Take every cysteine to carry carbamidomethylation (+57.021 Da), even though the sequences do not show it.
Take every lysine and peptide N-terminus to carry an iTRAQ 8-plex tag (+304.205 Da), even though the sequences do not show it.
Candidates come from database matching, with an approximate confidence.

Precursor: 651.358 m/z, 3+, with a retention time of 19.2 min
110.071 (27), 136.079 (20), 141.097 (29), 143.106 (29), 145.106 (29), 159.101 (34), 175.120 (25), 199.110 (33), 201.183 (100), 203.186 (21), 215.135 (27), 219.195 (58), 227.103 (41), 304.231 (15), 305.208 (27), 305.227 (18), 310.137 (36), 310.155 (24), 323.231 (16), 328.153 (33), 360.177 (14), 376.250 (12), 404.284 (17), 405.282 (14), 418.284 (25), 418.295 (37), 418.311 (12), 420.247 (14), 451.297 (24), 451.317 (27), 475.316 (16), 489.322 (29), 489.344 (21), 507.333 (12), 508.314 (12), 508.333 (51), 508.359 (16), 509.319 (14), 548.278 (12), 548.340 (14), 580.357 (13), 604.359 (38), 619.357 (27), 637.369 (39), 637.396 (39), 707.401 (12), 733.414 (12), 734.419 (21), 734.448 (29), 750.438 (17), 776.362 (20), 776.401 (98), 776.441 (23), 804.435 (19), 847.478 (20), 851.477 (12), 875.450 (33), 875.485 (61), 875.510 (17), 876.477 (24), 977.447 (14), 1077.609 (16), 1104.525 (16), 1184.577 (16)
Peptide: IAN(+0.98)GDVPETIEGK (0.98)
Chemical formula: C71[13C]14H142N20[15N]2O29; Share of listed intensity explained: 21%; Cleavages seen: 6 of 12; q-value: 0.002; Neutral mass: 1951.052 Da; Order not fixed by the main ion series: A2-N3, G4-D5, P7-E11
Peak identities: b1 (418.295), y1 (451.317), y2 (508.333), b3 (604.359), b5 (776.401), a6 (847.478), b6 (875.485), y7 (1077.609)

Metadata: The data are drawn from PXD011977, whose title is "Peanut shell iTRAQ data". Sample origin: Arachis hypogaea. Sample details: run type: fraction series; material: shell; extract: high-pH reversed-phase peptide fraction; itraq channels: mixed treatment conditions. Proteolysis was carried out with trypsin. Acquisition was done on TripleTOF 5600.